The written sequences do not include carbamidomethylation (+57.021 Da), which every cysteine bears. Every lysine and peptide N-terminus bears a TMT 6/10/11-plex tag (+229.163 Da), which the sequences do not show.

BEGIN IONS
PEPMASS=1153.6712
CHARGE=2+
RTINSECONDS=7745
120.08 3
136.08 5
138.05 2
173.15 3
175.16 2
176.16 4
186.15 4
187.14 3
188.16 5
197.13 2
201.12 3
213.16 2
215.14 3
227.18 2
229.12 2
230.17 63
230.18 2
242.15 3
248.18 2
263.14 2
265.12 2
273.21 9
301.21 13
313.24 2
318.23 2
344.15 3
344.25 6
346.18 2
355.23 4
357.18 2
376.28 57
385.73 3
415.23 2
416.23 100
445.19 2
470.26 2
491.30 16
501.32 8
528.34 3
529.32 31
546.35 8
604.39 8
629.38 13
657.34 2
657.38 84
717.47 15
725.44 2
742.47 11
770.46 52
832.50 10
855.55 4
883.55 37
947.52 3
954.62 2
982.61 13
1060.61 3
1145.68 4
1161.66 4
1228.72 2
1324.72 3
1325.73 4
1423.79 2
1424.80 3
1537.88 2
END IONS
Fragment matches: [(376.28, "y1 +K"), (491.30, "y2 +D"), (604.39, "y3 +I"), (717.47, "y4 +L"), (832.50, "y5 +D"), (947.52, "y6 +D"), (1060.61, "y7 +I"), (1161.66, "y8 +T"), (1324.72, "y9 +Y"), (1423.79, "y10 +V"), (301.21, "b1 +A"), (416.23, "b2 +D"), (529.32, "b3 +I"), (657.38, "b4 +Q"), (770.46, "b5 +L"), (883.55, "b6 +L"), (982.61, "b7 +V"), (1145.68, "b8 +Y"), (1228.72, "b9-H2O"), (273.21, "a1"), (501.32, "a3"), (629.38, "a4"), (742.47, "a5"), (855.55, "a6"), (954.62, "a7"), (187.14, "internal-TI-CO"), (197.13, "internal-TI-H2O"), (201.12, "internal-DI-CO"), (213.16, "internal-LV"), (215.14, "internal-TI"), (227.18, "internal-LL"), (229.12, "internal-DI"), (242.15, "internal-IQ"), (263.14, "internal-VY"), (265.12, "internal-YT"), (344.15, "internal-IDD"), (355.23, "internal-IQL"), (357.18, "internal-DIQ"), (445.19, "internal-TIDD"), (470.26, "internal-DIQL"), (136.08, "imm Y"), (230.17, "tag ion"), (1325.73, "y9 M+1"), (1424.80, "y10 M+1")]
Interpretation: ADIQLLVYTIDDLIDK (0.99)
Mods: only the fixed ones; Theoretical neutral mass: 2305.3187 Da; Explained intensity: 91%; Backbone bonds with an ion: 15 of 15; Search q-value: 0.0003; Protein: Palmitoyl-protein thioesterase ABHD10, mitochondrial (ABHD10, Q9NUJ1); Residues: 285-300; Stretches of unproven order: none

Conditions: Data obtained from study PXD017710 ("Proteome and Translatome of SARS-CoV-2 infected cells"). organism=Homo sapiens. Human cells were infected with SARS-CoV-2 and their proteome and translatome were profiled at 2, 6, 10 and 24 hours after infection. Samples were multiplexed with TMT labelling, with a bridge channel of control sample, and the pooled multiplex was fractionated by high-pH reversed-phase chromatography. Sample conditions: run type: fraction series; material: cells; fraction: 5. Enzymatic digestion was performed using trypsin. Instrument: Q Exactive HF (fragmentation by HCD).